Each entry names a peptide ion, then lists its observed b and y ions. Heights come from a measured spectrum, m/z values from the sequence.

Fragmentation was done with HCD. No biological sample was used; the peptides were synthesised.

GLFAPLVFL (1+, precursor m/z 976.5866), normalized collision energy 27
318.181	34	b(3)
389.218	21	b(4)
486.271	14	b(5)
588.376	100	y(5)
599.355	38	b(6)
659.413	11	y(6)
698.424	67	b(7)
845.492	27	b(8)

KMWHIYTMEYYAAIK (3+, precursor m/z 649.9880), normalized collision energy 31
147.113	51	y(1)
260.197	35	y(2)
292.144	14	b(4) 2+
331.234	23	y(3)
348.686	22	b(5) 2+
402.271	39	y(4)
430.218	25	b(6) 2+
446.222	5	b(3)
480.742	27	b(7) 2+
546.262	5	b(8) 2+
565.334	47	y(5)
583.281	100	b(4)
610.783	25	b(9) 2+
692.315	18	b(10) 2+
696.365	41	b(5)
728.398	71	y(6)
751.871	12	y(12) 2+
773.846	7	b(11) 2+
809.365	7	b(12) 2+
844.884	7	b(13) 2+
844.911	7	y(13) 2+
857.440	78	y(7)
859.428	20	b(6)
960.476	17	b(7)
988.481	51	y(8)
1089.529	60	y(9)
1091.516	5	b(8)
1220.559	13	b(9)
1252.592	41	y(10)
1365.676	7	y(11)

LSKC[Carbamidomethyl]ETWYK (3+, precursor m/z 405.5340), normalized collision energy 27
147.113	12	y(1)
201.123	3	b(2)
310.176	13	y(2)
443.692	1	y(6) 2+
489.249	1	b(4)
496.255	10	y(3)
507.739	18	y(7) 2+
551.255	100	y(8) 2+
597.303	12	y(4)
618.292	1	b(5)
726.346	9	y(5)
886.376	49	y(6)

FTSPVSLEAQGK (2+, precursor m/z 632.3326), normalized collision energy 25
147.113	1	y(1)
204.134	8	y(2)
249.123	34	b(2)
332.193	3	y(3)
336.155	6	b(3)
403.230	8	y(4)
416.232	2	y(8) 2+
433.208	1	b(4)
464.759	83	y(9) 2+
508.275	100	y(10) 2+
532.273	16	y(5)
532.277	16	b(5)
558.798	3	y(11) 2+
619.309	1	b(6)
645.357	11	y(6)
732.389	41	y(7)
732.393	41	b(7)
831.457	10	y(8)
861.435	1	b(8)
928.510	67	y(9)
932.472	1	b(9)
1015.542	55	y(10)
1060.531	1	b(10)
1116.589	6	y(11)

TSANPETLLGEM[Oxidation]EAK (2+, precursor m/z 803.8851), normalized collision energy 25
147.113	4	y(1)
189.087	16	b(2)
218.150	3	y(2)
260.124	8	b(3)
347.193	2	y(3)
374.167	49	b(4)
471.220	2	b(5)
494.228	6	y(4)
504.258	1	y(9) 2+
600.262	5	b(6)
617.305	47	y(11) 2+
623.271	4	y(5)
674.327	14	y(12) 2+
680.292	49	y(6)
701.310	3	b(7)
709.845	4	y(13) 2+
753.361	1	y(14) 2+
793.376	33	y(7)
814.394	4	b(8)
906.460	17	y(8)
927.478	6	b(9)
984.500	1	b(10)
1007.508	17	y(9)
1113.542	1	b(11)
1136.550	8	y(10)
1233.603	100	y(11)
1260.578	1	b(12)
1347.646	8	y(12)
1389.620	1	b(13)
1418.683	3	y(13)
1460.657	1	b(14)

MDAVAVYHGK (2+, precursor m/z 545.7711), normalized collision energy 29
147.113	4	y(1)
204.134	7	y(2)
247.075	56	b(2)
318.112	73	b(3)
337.685	2	y(6) 2+
341.193	24	y(3)
387.219	6	y(7) 2+
417.180	8	b(4)
422.737	9	y(8) 2+
480.251	6	y(9) 2+
488.217	6	b(5)
504.257	22	y(4)
603.325	27	y(5)
674.362	100	y(6)
773.430	28	y(7)
844.468	36	y(8)
959.495	35	y(9)

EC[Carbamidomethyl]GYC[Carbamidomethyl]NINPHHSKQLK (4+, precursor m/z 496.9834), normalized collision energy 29
147.113	8	y(1)
260.197	6	y(2)
290.081	8	b(2)
302.195	2	y(5) 2+
325.523	7	y(8) 3+
347.102	4	b(3)
363.537	2	y(9) 3+
370.724	8	y(6) 2+
388.255	3	y(3)
401.232	2	y(10) 3+
439.246	64	y(11) 3+
439.254	64	y(7) 2+
487.780	100	y(8) 2+
492.589	22	y(12) 3+
510.165	12	b(4)
516.350	3	y(4)
544.802	54	y(9) 2+
546.944	6	y(13) 3+
565.951	7	y(14) 3+
601.344	29	y(10) 2+
603.382	11	y(5)
619.295	4	y(15) 3+
658.365	32	y(11) 2+
670.196	7	b(5)
738.380	35	y(12) 2+
740.441	22	y(6)
784.239	14	b(6)
877.500	3	y(7)
897.323	1	b(7)
974.553	6	y(8)
1088.596	1	y(9)

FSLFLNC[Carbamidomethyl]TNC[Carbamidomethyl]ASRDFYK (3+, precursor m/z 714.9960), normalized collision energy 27
147.113	6	y(1)
235.108	24	b(2)
310.176	5	y(2)
348.192	13	b(3)
457.245	6	y(3)
495.260	5	b(4)
523.740	1	y(8) 2+
572.271	1	y(4)
580.761	2	y(9) 2+
608.344	1	b(5)
631.285	6	y(10) 2+
711.300	17	y(11) 2+
728.373	1	y(5)
768.322	68	y(12) 2+
815.405	2	y(6)
824.864	91	y(13) 2+
843.872	1	b(14) 2+
882.418	1	b(7)
886.442	2	y(7)
898.398	100	y(14) 2+
917.406	1	b(15) 2+
954.940	45	y(15) 2+
998.456	30	y(16) 2+
998.938	32	b(16) 2+
1046.472	1	y(8)
1160.515	2	y(9)
1261.563	2	y(10)
1421.594	2	y(11)
1535.637	1	y(12)

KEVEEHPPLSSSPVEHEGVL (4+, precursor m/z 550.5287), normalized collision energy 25
132.102	46	y(1)
231.170	3	y(2)
258.145	1	b(2)
425.209	2	b(7) 2+
440.232	29	y(8) 2+
483.748	2	y(9) 2+
486.256	2	b(4)
530.277	7	b(9) 2+
573.793	5	b(10) 2+
594.960	2	b(16) 3+
617.309	7	b(11) 2+
637.974	7	b(17) 3+
656.981	58	b(18) 3+
660.825	32	b(12) 2+
683.336	11	y(6)
690.004	100	b(19) 3+
691.004	17	y(19) 3+
752.357	10	b(6)
758.886	5	b(14) 2+
782.404	6	y(7)
879.457	10	y(8)

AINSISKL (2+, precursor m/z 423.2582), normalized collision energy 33
132.102	9	y(1)
185.128	56	b(2)
260.197	55	y(2)
299.171	9	b(3)
347.229	100	y(3)
386.203	4	b(4)
460.313	20	y(4)
547.345	33	y(5)
661.388	86	y(6)
774.472	4	y(7)

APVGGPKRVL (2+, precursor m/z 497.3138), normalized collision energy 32
132.102	1	y(1)
169.097	32	b(2)
231.170	1	y(2)
268.166	5	b(3)
306.713	2	y(5) 2+
325.187	5	b(4)
335.224	3	y(6) 2+
363.735	24	y(7) 2+
382.232	3	b(8) 2+
387.271	3	y(3)
413.269	19	y(8) 2+
431.767	3	b(9) 2+
461.795	100	y(9) 2+
479.261	1	b(6)
515.366	1	y(4)
607.356	1	b(7)
612.419	14	y(5)
669.441	16	y(6)
726.462	94	y(7)
825.531	55	y(8)
922.583	6	y(9)

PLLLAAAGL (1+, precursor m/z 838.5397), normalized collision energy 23
211.144	3	b(2)
260.160	1	y(3)
324.228	13	b(3)
331.198	1	y(4)
402.235	3	y(5)
437.312	21	b(4)
508.349	42	b(5)
515.319	9	y(6)
579.386	72	b(6)
628.403	5	y(7)
650.424	100	b(7)
707.445	35	b(8)
741.487	1	y(8)

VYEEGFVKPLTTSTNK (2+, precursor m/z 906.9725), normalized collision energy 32
147.113	11	y(1)
261.156	25	y(2)
263.139	45	b(2)
362.203	12	y(3)
392.182	21	b(3)
449.235	14	y(4)
495.285	2	y(9) 2+
521.224	8	b(4)
550.283	15	y(5)
578.246	10	b(5)
618.353	2	y(11) 2+
646.864	15	y(12) 2+
651.331	14	y(6)
711.385	21	y(13) 2+
725.314	22	b(6)
764.415	4	y(7)
775.907	27	y(14) 2+
824.383	11	b(7)
857.438	23	y(15) 2+
861.468	100	y(8)
952.477	2	b(8)
989.563	51	y(9)
1049.530	2	b(9)
1088.631	29	y(10)
1162.614	4	b(10)
1235.699	11	y(11)
1263.662	2	b(11)
1292.721	25	y(12)
1421.763	12	y(13)
1451.742	2	b(13)
1550.806	12	y(14)
1552.789	1	b(14)
1666.832	2	b(15)